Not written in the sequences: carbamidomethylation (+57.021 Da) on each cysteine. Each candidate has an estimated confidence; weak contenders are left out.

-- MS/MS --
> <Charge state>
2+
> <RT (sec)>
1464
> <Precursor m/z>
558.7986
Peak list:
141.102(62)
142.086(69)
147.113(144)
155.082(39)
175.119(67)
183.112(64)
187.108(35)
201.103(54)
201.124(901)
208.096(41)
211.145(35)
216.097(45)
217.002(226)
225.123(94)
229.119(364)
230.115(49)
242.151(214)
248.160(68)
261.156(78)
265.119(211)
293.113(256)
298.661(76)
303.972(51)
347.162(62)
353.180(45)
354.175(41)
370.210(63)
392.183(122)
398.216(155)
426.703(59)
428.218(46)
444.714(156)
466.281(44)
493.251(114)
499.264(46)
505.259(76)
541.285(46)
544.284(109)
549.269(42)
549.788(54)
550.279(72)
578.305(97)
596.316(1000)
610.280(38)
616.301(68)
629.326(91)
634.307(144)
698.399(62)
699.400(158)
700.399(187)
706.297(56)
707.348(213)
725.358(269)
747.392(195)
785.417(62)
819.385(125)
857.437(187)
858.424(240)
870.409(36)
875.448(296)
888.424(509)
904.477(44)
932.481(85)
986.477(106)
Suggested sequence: LQQLEEQTK
Assignment confidence: 99%
Modifications: none
Molecular formula: C47H81N13O18
Theoretical neutral mass: 1115.5823 Da
Bonds covered: 6 of 8
Source protein: Bridging integrator 3 (BIN3, Q08DY1)
Residues: 31-39
Species: Bos taurus
Marked peaks: 147.113 y(1) | 225.123 b(2)-NH3 | 242.151 b(2) | 248.160 y(2) | 353.180 b(3)-NH3 | 370.210 b(3) | 493.251 y(8)-H2O^2+ | 505.259 y(4) | 549.788 parent-H2O^2+ | 550.279 parent-NH3^2+ | 616.301 y(5)-H2O | 634.307 y(5) | 747.392 y(6) | 857.437 y(7)-H2O | 858.424 y(7)-NH3 | 875.448 y(7) | 986.477 y(8)-NH3
Likely co-fragmented peptide: DLYEPTHGGK/2 at m/z 558.77, with 229.119 b(2) | 261.156 y(3) | 392.183 b(3) | 398.216 y(4) | 499.264 y(5) | 596.316 y(6) | 725.358 y(7) | 888.424 y(8)

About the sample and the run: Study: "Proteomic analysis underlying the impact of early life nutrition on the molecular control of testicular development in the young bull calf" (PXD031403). The sample under study is from Bos taurus. Recorded for this sample: material: testes parenchyma. Peptides were generated by digestion with trypsin. Instrument used: Q Exactive. Fragmentation used: HCD.